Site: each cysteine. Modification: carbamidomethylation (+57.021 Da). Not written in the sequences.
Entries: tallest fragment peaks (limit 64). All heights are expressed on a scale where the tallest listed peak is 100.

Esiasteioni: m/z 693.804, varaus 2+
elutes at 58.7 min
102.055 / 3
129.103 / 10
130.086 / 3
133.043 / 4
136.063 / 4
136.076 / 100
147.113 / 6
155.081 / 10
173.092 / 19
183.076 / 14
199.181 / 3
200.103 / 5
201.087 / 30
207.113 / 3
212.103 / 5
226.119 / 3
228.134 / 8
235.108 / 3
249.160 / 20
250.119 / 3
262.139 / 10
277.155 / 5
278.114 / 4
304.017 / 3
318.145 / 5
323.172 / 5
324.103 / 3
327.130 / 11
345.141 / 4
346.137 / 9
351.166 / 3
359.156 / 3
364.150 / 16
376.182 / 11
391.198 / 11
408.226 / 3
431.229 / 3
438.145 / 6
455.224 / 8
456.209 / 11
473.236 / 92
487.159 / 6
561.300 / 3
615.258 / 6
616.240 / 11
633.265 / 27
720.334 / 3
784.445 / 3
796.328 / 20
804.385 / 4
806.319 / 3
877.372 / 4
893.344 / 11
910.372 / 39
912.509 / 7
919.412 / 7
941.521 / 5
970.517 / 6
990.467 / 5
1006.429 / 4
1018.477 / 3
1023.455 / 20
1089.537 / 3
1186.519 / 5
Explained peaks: 102.06 (a1); 129.10 (y1-H2O); 130.09 (y1-NH3); 133.04 (Imm-C(cam)); 136.08 (Imm-Y); 147.11 (y1); 173.09 (a2); 183.08 (b2-H2O); 201.09 (b2); 207.11 (int(AY-CO)); 212.10 (int(PN)); 228.13 (int(LN)); 235.11 (int(AY)); 249.16 (int(YL-CO)); 250.12 (int(NY-CO)); 262.14 (y2); 277.16 (int(YL)); 278.11 (int(NY)); 324.10 (int(YC)); 327.13 (int(PND)); 346.14 (b3-H2O); 359.16 (y3-NH3); 364.15 (b3); 376.18 (y3); 391.20 (int(YLN)); 438.15 (int(NYC)); 455.22 (y4-H2O); 456.21 (y4-NH3); 473.24 (y4); 487.16 (int(CPND)); 615.26 (y5-H2O); 616.24 (y5-NH3); 633.27 (y5); 796.33 (y6); 893.34 (y7-NH3); 910.37 (y7); 1006.43 (y8-NH3); 1023.46 (y8); 1186.52 (y9)
Rank 1: EAYLNYCPNDK
ID confidence: 0.99
Modifications: only the fixed ones
Formula: C60H87N15O21S
Theoretical neutral mass: 1385.5922 Da
Bonds covered: 9 of 10
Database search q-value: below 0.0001
Species: Helicobacter cinaedi
Measured neutral mass: 1385.593 Da
Order not fixed by the main ion series: E1-A2

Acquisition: The sample was obtained from Helicobacter cinaedi CCUG 18818 = ATCC BAA-847. Experimental condition: strain: ATCC BAA-847. Digestion enzyme: trypsin. Run on Q Exactive HF.